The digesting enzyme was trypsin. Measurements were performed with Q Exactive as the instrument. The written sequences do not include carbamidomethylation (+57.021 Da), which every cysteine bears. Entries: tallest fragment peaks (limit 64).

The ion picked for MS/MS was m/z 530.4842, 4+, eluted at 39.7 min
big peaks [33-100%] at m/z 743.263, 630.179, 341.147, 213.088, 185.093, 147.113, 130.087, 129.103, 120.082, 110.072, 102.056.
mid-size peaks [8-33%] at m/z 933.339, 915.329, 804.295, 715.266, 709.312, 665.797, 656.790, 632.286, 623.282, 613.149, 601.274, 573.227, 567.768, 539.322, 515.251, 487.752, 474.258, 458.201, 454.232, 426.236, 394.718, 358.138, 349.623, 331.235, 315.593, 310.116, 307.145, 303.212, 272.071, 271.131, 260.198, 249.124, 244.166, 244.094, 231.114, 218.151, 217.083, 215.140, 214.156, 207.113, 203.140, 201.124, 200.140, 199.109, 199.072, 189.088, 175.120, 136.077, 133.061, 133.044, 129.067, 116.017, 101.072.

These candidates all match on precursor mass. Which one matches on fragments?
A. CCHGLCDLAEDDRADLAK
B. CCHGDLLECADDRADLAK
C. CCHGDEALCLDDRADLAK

Answer: B
Matched b and y ions stand at 4 for A, 10 for B and 7 for C.

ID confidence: 0.99
Peak annotations:
102.056: E immonium
110.072: H immonium
129.103: y1-H2O
130.087: y1-NH3
133.044: a1
147.113: y1
200.140: y2-H2O
201.124: y2-NH3
218.151: y2
310.116: HGD internal
315.593: b5++
331.235: y3
394.718: y7++
458.201: ADDR internal
487.752: y9++
567.768: y10++
623.282: y11-H2O++
630.179: b5
632.286: y11++
715.266: a6
743.263: b6